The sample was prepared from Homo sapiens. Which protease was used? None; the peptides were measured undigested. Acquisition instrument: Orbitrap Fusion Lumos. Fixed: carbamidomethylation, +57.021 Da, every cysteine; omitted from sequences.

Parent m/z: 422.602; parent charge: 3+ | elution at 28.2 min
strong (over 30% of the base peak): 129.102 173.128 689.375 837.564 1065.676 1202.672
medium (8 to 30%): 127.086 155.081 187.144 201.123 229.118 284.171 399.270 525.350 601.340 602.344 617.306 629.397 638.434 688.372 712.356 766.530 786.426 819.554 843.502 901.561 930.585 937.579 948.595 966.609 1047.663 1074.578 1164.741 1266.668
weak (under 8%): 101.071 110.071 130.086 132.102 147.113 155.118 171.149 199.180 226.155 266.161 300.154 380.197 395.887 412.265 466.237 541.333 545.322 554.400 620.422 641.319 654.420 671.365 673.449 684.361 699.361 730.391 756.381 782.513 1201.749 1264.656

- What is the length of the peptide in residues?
  Residues: 11.

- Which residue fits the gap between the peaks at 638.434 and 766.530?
  The spacing comes out at 128.096. That corresponds to lysine (K), residue mass 128.095.

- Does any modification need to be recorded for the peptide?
  None.

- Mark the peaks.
  147.11 = y1, 284.17 = y2, 412.27 = y3, 525.35 = y4, 638.43 = y5, 766.53 = y6, 837.56 = y7, 966.61 = y8, 1065.68 = y9, 1164.74 = y10, 201.12 = b2, 129.10 = y1-H2O, 130.09 = y1-NH3, 266.16 = y2-H2O, 948.60 = y8-H2O, 1047.66 = y9-H2O, 173.13 = a2, 229.12 = int VE, 300.15 = int VEA, 110.07 = imm(H)

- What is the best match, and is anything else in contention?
  TVVEAKLIKHK [99%]

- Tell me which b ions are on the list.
  b2.

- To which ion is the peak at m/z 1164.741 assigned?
  Ion y10 is the peak at m/z 1164.741: the last 10 residues (VVEAKLIKHK), charge 1+.

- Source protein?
  Very long-chain specific acyl-CoA dehydrogenase, mitochondrial (ACADVL, P49748), residues 545 to 555.